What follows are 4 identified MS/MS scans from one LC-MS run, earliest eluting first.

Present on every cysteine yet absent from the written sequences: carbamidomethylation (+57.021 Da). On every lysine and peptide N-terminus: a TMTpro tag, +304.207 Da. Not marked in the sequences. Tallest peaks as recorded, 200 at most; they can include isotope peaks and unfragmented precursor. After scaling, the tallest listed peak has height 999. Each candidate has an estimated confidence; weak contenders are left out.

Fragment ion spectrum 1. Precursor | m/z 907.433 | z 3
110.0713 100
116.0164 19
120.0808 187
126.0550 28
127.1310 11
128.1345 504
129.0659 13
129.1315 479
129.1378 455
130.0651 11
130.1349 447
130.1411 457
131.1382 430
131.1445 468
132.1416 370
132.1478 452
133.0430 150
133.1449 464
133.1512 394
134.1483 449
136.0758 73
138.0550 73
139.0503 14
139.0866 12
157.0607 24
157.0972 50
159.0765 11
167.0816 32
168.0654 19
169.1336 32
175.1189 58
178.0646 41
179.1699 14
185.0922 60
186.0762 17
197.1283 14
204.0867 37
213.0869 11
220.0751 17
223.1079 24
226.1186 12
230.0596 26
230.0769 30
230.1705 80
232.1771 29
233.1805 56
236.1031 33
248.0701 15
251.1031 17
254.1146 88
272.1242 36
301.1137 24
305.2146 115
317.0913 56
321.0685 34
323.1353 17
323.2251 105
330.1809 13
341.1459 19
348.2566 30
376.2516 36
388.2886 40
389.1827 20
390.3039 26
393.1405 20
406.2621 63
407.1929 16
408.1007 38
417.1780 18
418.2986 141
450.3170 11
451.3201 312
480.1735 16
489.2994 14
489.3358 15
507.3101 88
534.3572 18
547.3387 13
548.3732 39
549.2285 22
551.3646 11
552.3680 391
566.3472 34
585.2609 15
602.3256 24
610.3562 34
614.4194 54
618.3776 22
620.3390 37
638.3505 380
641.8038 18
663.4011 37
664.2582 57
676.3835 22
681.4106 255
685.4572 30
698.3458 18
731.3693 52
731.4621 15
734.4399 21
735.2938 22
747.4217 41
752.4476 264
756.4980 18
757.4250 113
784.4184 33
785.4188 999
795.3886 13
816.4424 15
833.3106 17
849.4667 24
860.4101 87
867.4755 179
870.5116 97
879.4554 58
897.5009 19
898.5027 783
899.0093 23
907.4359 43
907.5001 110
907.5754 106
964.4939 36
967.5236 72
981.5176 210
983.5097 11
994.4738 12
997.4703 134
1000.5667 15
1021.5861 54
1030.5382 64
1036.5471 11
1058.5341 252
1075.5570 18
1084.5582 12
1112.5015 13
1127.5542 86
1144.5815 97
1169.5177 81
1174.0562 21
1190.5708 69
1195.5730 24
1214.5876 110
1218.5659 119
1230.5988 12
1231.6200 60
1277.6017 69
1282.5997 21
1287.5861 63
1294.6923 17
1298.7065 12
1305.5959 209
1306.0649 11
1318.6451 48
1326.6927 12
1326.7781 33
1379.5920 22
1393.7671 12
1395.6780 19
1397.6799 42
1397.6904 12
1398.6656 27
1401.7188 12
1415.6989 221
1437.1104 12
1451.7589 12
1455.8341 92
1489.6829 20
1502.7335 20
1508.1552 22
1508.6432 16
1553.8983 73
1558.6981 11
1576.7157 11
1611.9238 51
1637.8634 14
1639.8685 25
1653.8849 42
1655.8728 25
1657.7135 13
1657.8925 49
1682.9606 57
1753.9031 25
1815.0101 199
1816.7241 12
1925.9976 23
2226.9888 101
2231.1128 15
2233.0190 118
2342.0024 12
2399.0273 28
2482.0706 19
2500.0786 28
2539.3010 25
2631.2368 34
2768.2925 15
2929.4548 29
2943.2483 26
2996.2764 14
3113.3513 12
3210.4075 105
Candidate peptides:
- TTMFICCSPSSYNDAETK - 0.99
Mods: only the fixed ones
Protein's organism: Rattus norvegicus
Annotation: 120.0808 -> imm F, 127.1310 -> reporter, 128.1345 -> reporter, 129.1315 -> reporter, 129.1378 -> reporter, 130.1349 -> reporter, 130.1411 -> reporter, 131.1382 -> reporter, 131.1445 -> reporter, 132.1416 -> reporter, 132.1478 -> reporter, 133.0430 -> imm C(cam), 133.1449 -> reporter, 133.1512 -> reporter, 134.1483 -> reporter, 136.0758 -> imm Y, 157.0972 -> int(SP-CO), 167.0816 -> int(SP-H2O), 185.0922 -> int(SP), 220.0751 -> int(CS-CO), 223.1079 -> int(SY-CO), 230.0596 -> int(CS-H2O), 230.0769 -> int(ND), 248.0701 -> int(CS), 251.1031 -> int(SY), 254.1146 -> int(SPS-H2O), 272.1242 -> int(SPS), 301.1137 -> int(NDA), 305.2146 -> cleaved tag, 321.0685 -> int(CC), 393.1405 -> int(YND), 406.2621 -> b1, 408.1007 -> int(CCS), 451.3201 -> y1, 480.1735 -> int(SYND), 489.2994 -> b2-H2O, 507.3101 -> b2, 534.3572 -> y2-H2O, 549.2285 -> int(PSSYN), 552.3680 -> y2, 610.3562 -> a3, 620.3390 -> b3-H2O, 638.3505 -> b3, 663.4011 -> y3-H2O, 664.2582 -> int(PSSYND), 681.4106 -> y3, 734.4399 -> y4-H2O, 752.4476 -> y4, 757.4250 -> a4, 785.4188 -> b4, 849.4667 -> y5-H2O, 867.4755 -> y5, 870.5116 -> a5, 898.5027 -> b5, 907.4359 -> precursor^3, 964.4939 -> y6-NH3, 981.5176 -> y6, 1030.5382 -> a6, 1058.5341 -> b6, 1127.5542 -> y7-NH3, 1144.5815 -> y7, 1190.5708 -> a7, 1214.5876 -> y8-NH3, 1218.5659 -> b7, 1231.6200 -> y8, 1277.6017 -> a8, 1287.5861 -> b8-H2O, 1305.5959 -> b8, 1318.6451 -> y9, 1397.6799 -> y10-H2O, 1398.6656 -> y10-NH3, 1415.6989 -> y10, 1489.6829 -> b10, 1502.7335 -> y11, 1558.6981 -> b11-H2O, 1576.7157 -> b11

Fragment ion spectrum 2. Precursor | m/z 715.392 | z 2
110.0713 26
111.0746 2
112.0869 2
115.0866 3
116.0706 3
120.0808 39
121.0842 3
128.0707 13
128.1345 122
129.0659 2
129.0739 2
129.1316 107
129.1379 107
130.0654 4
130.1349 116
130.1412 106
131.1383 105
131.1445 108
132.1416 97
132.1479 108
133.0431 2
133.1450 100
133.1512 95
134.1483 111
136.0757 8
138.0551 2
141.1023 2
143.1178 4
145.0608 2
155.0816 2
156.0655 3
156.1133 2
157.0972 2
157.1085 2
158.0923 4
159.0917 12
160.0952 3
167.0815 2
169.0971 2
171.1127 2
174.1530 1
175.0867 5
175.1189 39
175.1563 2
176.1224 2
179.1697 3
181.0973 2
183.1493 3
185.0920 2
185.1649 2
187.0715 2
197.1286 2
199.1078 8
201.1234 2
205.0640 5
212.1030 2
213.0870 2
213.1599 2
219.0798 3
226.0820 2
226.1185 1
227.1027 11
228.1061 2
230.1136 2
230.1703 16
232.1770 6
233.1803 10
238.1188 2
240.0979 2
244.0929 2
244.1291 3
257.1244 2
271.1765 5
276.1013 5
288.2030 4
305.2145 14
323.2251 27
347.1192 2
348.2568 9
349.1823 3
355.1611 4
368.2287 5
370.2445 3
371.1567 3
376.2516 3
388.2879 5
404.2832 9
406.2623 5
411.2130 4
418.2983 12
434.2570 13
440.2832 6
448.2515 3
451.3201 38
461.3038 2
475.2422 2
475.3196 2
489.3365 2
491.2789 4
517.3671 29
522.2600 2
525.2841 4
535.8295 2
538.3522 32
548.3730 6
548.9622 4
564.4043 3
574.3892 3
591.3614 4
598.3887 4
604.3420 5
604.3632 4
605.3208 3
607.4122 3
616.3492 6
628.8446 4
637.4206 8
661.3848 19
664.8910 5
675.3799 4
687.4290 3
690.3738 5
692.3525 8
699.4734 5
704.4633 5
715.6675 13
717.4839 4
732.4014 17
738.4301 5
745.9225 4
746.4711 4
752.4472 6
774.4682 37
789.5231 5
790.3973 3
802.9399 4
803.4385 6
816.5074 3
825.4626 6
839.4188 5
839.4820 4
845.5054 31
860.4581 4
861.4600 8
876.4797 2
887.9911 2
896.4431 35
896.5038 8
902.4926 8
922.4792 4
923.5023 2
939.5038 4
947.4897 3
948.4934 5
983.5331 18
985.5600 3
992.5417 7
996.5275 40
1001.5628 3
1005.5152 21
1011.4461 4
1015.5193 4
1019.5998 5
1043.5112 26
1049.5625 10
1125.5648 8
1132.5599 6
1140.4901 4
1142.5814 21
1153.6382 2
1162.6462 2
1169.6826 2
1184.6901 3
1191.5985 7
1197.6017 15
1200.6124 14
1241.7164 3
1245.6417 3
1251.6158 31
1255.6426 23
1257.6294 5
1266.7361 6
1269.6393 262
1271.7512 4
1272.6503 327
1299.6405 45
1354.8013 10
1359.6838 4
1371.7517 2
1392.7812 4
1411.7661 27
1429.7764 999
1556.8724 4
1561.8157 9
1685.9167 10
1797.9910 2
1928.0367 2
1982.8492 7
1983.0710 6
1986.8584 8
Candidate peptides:
- EGNSFGFVLR - 0.90
Mods: only the fixed ones
Protein's organism: Rattus norvegicus
Annotation: 112.0869 -> imm R-NH3, 120.0808 -> imm F, 121.0842 -> imm F M+1, 128.1345 -> reporter, 129.1316 -> reporter, 129.1379 -> reporter, 130.1349 -> reporter, 130.1412 -> reporter, 131.1383 -> reporter, 131.1445 -> reporter, 132.1416 -> reporter, 132.1479 -> reporter, 133.1450 -> reporter, 133.1512 -> reporter, 134.1483 -> reporter, 157.1085 -> y1-H2O, 158.0923 -> y1-NH3, 175.1189 -> y1, 176.1224 -> y1 M+1, 271.1765 -> y2-NH3, 288.2030 -> y2, 305.2145 -> cleaved tag, 370.2445 -> y3-NH3, 406.2623 -> a1, 434.2570 -> b1, 491.2789 -> b2, 591.3614 -> y5, 605.3208 -> b3, 692.3525 -> b4, 738.4301 -> y6, 825.4626 -> y7, 839.4188 -> b5, 896.4431 -> b6, 922.4792 -> y8-NH3, 939.5038 -> y8, 996.5275 -> y9, 1015.5193 -> a7, 1043.5112 -> b7, 1142.5814 -> b8, 1429.7764 -> precursor

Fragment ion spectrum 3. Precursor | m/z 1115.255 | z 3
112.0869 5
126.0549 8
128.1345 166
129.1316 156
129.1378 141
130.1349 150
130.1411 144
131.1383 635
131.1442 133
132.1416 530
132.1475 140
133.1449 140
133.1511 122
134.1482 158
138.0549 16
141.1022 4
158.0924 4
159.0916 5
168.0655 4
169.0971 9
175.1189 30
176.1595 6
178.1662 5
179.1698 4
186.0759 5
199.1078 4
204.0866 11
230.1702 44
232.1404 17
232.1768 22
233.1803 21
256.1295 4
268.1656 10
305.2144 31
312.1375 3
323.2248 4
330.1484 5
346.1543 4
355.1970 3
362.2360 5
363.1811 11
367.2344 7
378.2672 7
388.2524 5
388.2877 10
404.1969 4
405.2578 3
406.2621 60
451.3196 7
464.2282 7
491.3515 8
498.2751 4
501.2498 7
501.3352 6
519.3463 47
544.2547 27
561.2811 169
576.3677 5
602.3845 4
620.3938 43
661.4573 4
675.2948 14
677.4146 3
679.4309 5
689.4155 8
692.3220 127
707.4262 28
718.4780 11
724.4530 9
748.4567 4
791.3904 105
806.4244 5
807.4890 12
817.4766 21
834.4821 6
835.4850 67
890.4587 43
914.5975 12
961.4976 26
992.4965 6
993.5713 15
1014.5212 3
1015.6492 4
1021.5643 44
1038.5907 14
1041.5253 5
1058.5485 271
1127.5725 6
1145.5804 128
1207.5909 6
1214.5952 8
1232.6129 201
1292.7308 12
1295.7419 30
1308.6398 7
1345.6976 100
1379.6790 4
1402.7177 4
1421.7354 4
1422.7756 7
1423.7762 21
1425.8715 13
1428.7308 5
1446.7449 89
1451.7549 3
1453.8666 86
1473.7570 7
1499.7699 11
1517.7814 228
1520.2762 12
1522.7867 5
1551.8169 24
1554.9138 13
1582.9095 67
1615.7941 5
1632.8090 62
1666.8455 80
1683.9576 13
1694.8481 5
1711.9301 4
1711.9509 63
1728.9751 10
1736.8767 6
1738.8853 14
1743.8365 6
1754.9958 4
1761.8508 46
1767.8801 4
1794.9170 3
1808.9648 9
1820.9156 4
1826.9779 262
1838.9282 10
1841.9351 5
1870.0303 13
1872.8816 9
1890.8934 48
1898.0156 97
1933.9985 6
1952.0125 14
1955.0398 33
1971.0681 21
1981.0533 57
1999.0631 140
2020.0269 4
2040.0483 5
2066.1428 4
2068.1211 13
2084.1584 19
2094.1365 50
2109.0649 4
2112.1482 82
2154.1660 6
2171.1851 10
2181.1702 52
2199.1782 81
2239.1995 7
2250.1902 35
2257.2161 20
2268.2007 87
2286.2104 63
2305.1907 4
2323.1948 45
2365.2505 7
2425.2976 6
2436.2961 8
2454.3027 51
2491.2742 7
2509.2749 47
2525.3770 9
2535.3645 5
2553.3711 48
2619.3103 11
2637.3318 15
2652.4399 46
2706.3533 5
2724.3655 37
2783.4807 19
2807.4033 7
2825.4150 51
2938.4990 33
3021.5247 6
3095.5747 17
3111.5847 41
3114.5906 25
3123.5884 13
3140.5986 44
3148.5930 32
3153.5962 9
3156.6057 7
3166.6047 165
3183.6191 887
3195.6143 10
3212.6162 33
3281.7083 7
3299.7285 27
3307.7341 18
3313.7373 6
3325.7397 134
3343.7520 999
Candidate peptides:
- TITSQWKEEDATLSSPAVVMPTMGR - 0.99
Mods: only the fixed ones
Protein's organism: Rattus norvegicus
Annotation: 112.0869 -> imm R-NH3, 128.1345 -> reporter, 129.1316 -> reporter, 129.1378 -> reporter, 130.1349 -> reporter, 130.1411 -> reporter, 131.1383 -> reporter, 131.1442 -> reporter, 132.1416 -> reporter, 132.1475 -> reporter, 133.1449 -> reporter, 133.1511 -> reporter, 134.1482 -> reporter, 141.1022 -> int(PA-CO), 158.0924 -> y1-NH3, 159.0916 -> imm W, 169.0971 -> int(PA), 175.1189 -> y1, 199.1078 -> int(PT), 232.1404 -> y2, 256.1295 -> int(SPA), 268.1656 -> int(PAV), 305.2144 -> cleaved tag, 312.1375 -> int(MPT-H2O), 330.1484 -> int(MPT), 346.1543 -> y3-NH3, 355.1970 -> int(SPAV), 363.1811 -> y3, 367.2344 -> int(PAVV), 378.2672 -> a1, 406.2621 -> b1, 464.2282 -> y4, 491.3515 -> a2, 498.2751 -> int(PAVVM), 501.3352 -> b2-H2O, 519.3463 -> b2, 544.2547 -> y5-NH3, 561.2811 -> y5, 602.3845 -> b3-H2O, 620.3938 -> b3, 675.2948 -> y6-NH3, 679.4309 -> a4, 689.4155 -> b4-H2O, 692.3220 -> y6, 707.4262 -> b4, 791.3904 -> y7, 806.4244 -> int(KEED), 807.4890 -> a5, 817.4766 -> b5-H2O, 834.4821 -> int(SQWK), 835.4850 -> b5, 890.4587 -> y8, 961.4976 -> y9, 993.5713 -> a6, 1021.5643 -> b6, 1041.5253 -> y10-NH3, 1058.5485 -> y10, 1127.5725 -> y11-H2O, 1145.5804 -> y11, 1214.5952 -> y12-H2O, 1232.6129 -> y12, 1345.6976 -> y13, 1425.8715 -> a7, 1428.7308 -> y14-H2O, 1446.7449 -> y14, 1453.8666 -> b7, 1499.7699 -> y15-H2O, 1517.7814 -> y15, 1554.9138 -> a8, 1582.9095 -> b8, 1615.7941 -> y16-NH3, 1632.8090 -> y16, 1683.9576 -> a9, 1711.9509 -> b9, 1743.8365 -> y17-H2O, 1761.8508 -> y17, 1808.9648 -> b10-H2O, 1826.9779 -> b10, 1870.0303 -> a11, 1872.8816 -> y18-H2O, 1890.8934 -> y18, 1898.0156 -> b11, 1971.0681 -> a12, 1981.0533 -> b12-H2O, 1999.0631 -> b12, 2084.1584 -> a13, 2094.1365 -> b13-H2O, 2112.1482 -> b13, 2171.1851 -> a14, 2181.1702 -> b14-H2O, 2199.1782 -> b14, 2268.2007 -> b15-H2O, 2286.2104 -> b15, 2305.1907 -> y19-H2O, 2323.1948 -> y19, 2365.2505 -> b16-H2O, 2436.2961 -> b17-H2O, 2454.3027 -> b17, 2491.2742 -> y20-H2O, 2509.2749 -> y20, 2525.3770 -> a18, 2535.3645 -> b18-H2O, 2553.3711 -> b18, 2619.3103 -> y21-H2O, 2637.3318 -> y21, 2652.4399 -> b19, 2706.3533 -> y22-H2O, 2724.3655 -> y22, 2783.4807 -> b20, 2807.4033 -> y23-H2O, 2825.4150 -> y23, 2938.4990 -> y24, 3095.5747 -> b23-NH3, 3343.7520 -> precursor

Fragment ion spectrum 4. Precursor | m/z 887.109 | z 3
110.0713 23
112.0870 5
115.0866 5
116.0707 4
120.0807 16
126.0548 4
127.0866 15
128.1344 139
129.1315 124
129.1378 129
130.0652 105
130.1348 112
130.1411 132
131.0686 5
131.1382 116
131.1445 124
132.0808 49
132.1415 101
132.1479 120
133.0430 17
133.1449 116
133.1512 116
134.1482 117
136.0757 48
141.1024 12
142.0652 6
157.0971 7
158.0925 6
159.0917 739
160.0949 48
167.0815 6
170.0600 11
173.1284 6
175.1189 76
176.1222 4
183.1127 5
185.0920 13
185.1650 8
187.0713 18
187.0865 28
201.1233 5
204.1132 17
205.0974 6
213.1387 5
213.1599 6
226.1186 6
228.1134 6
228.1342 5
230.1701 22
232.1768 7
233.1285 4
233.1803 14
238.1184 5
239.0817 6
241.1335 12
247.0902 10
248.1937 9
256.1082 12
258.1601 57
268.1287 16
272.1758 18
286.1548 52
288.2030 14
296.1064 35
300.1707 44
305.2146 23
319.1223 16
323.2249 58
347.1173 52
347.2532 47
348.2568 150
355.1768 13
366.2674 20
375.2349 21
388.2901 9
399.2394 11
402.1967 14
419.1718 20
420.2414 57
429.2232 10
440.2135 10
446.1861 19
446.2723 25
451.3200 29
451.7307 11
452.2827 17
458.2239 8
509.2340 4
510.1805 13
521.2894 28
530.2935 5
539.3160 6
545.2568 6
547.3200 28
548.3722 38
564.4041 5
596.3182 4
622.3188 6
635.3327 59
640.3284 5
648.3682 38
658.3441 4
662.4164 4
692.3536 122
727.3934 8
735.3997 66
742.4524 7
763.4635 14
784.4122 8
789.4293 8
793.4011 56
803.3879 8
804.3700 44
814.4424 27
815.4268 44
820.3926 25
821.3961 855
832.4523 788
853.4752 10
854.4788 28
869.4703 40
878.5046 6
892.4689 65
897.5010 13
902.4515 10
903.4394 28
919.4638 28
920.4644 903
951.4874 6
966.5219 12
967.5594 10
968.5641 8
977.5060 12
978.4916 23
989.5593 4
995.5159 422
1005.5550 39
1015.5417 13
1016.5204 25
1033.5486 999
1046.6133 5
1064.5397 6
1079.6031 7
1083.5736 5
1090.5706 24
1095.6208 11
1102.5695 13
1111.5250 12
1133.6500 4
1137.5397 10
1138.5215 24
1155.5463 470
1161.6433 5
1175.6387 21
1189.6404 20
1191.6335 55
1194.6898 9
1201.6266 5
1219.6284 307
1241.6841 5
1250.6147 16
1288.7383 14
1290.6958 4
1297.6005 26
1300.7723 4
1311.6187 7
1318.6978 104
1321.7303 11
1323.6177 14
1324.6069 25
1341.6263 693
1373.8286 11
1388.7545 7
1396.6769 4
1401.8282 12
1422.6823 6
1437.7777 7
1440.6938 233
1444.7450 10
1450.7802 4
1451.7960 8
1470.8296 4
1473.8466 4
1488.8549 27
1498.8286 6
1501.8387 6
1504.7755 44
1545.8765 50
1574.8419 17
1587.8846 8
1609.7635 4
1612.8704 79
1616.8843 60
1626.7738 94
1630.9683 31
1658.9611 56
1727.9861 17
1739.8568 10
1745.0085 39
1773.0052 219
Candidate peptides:
- DTNGEVLWVWCYPSTTASLR - 0.99
Mods: only the fixed ones
Annotation: 112.0870 -> imm R-NH3, 128.1344 -> reporter, 129.1315 -> reporter, 129.1378 -> reporter, 130.1348 -> reporter, 130.1411 -> reporter, 131.1382 -> reporter, 131.1445 -> reporter, 132.1415 -> reporter, 132.1479 -> reporter, 133.0430 -> imm C(cam), 133.1449 -> reporter, 133.1512 -> reporter, 134.1482 -> reporter, 136.0757 -> imm Y, 157.0971 -> int(PS-CO), 158.0925 -> y1-NH3, 159.0917 -> imm W, 160.0949 -> imm W M+1, 167.0815 -> int(PS-H2O), 173.1284 -> int(SL-CO), 175.1189 -> y1, 176.1222 -> y1 M+1, 183.1127 -> int(SL-H2O), 185.0920 -> int(PS), 185.1650 -> int(VL-CO), 187.0713 -> int(GE), 201.1233 -> int(SL), 213.1599 -> int(VL), 258.1601 -> int(WV-CO), 272.1758 -> int(LW-CO), 286.1548 -> int(WV), 288.2030 -> y2, 300.1707 -> int(LW), 305.2146 -> cleaved tag, 319.1223 -> int(WC-CO), 347.1173 -> int(WC), 375.2349 -> y3, 399.2394 -> int(VLW), 420.2414 -> b1, 446.1861 -> int(VWC), 446.2723 -> y4, 458.2239 -> int(PSTTA), 510.1805 -> int(WCY), 521.2894 -> b2, 530.2935 -> y5-NH3, 545.2568 -> int(PSTTAS), 547.3200 -> y5, 635.3327 -> b3, 648.3682 -> y6, 692.3536 -> b4, 735.3997 -> y7, 793.4011 -> a5, 803.3879 -> b5-H2O, 804.3700 -> b5-NH3, 814.4424 -> y8-H2O, 815.4268 -> y8-NH3, 821.3961 -> b5, 832.4523 -> y8, 892.4689 -> a6, 902.4515 -> b6-H2O, 903.4394 -> b6-NH3, 920.4644 -> b6, 977.5060 -> y9-H2O, 978.4916 -> y9-NH3, 995.5159 -> y9, 1005.5550 -> a7, 1015.5417 -> b7-H2O, 1016.5204 -> b7-NH3, 1033.5486 -> b7, 1137.5397 -> y10-H2O, 1138.5215 -> y10-NH3, 1155.5463 -> y10, 1191.6335 -> a8, 1201.6266 -> b8-H2O, 1219.6284 -> b8, 1290.6958 -> a9, 1318.6978 -> b9, 1323.6177 -> y11-H2O, 1324.6069 -> y11-NH3, 1341.6263 -> y11, 1422.6823 -> y12-H2O, 1440.6938 -> y12, 1504.7755 -> b10, 1626.7738 -> y13, 1739.8568 -> y14

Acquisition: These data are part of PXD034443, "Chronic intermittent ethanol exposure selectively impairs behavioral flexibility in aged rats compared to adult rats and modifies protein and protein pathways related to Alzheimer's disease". Species sampled: Rattus norvegicus. Conditions of this sample: material: hippocampus; time: aged (70 weeks old at start); tmt mix: ethanol gavage and water gavage rats; fraction: 6. For digestion, trypsin was used. MS instrument: Q Exactive HF.